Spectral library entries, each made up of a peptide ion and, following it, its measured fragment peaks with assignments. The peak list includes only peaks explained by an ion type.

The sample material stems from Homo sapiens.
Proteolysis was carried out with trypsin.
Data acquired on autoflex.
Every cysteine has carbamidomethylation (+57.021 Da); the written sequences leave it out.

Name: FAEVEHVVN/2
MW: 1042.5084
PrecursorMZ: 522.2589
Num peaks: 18
348.151 298 b3
366.176 309 internal-VEH
413.204 109 y7++
465.244 268 internal-VEHV
468.255 381 y4
495.218 467 internal-EVEH
576.275 619 b5
597.297 261 y5
685.328 133 a6
696.367 313 y6
713.325 460 b6
807.397 260 y7-H2O
808.377 238 y7-NH3
812.393 472 b7
825.406 999 y7
879.423 133 y8-NH3
896.451 305 y8
911.464 251 b8
How sure: 0.99